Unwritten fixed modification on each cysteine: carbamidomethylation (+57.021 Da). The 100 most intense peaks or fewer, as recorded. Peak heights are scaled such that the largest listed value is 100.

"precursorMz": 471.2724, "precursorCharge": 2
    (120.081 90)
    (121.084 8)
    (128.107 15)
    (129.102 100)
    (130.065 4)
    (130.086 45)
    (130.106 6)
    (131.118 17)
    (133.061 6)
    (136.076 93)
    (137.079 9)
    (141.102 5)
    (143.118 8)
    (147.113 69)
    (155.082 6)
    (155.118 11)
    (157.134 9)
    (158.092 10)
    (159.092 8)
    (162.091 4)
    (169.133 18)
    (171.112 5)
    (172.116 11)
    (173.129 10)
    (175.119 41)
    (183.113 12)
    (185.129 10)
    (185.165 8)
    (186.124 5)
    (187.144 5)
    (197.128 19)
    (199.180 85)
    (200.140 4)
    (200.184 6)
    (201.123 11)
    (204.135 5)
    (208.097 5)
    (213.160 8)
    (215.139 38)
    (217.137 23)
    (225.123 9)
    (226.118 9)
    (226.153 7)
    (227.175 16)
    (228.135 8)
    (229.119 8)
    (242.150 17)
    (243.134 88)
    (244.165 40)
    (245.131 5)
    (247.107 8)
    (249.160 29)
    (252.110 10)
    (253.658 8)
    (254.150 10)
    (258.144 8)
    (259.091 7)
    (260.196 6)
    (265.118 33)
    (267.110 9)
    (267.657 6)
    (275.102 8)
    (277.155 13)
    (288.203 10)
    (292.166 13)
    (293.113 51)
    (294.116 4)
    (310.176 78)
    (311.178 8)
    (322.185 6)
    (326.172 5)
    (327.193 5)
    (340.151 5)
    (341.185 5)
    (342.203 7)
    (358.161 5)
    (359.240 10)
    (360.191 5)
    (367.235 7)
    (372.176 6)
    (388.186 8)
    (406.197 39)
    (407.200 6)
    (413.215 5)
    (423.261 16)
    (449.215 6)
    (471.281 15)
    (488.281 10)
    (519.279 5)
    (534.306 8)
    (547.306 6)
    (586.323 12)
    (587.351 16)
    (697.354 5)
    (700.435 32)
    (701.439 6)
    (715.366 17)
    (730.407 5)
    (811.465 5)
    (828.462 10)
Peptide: LLEYIYK
Conf.: firm
Modified residues: none | Precursor mass error: +3.5 ppm | Explained intensity: 38% | Cleavages seen: 5 of 6 | Protein's organism: Treponema denticola
Assigned peaks:
- y1-H2O+, 129.102
- Y immonium, 136.076
- a2+, 199.180
- y2+, 310.176
- y1+, 147.113
- y1-NH3+, 130.086
- internal LEY, 406.197
- y5+, 715.366
- y3+, 423.261
- b2+, 227.175
- y2-H2O+, 292.166
- y4+, 586.323
- Y immonium iso1, 137.079
- y2+ iso1, 311.178
- internal LEY-H2O, 388.186
- y1-H2O+ iso1, 130.106
- internal LEY iso1, 407.200
- a2+ iso1, 200.184
- y5-H2O+, 697.354
- b4+, 519.279

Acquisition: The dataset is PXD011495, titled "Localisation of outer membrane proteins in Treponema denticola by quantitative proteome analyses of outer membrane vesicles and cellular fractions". Biological source: Treponema denticola ATCC 35405. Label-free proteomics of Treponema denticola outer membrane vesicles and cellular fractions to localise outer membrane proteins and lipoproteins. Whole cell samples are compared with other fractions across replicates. SDS-PAGE for 6 min, in-gel trypsin digestion, Orbitrap (Q Exactive) LC-MS/MS, label-free quantification with MaxQuant. Recorded for this sample: strain: ATCC 35405. Enzymatic digestion was performed using trypsin. MS/MS acquired on Q Exactive.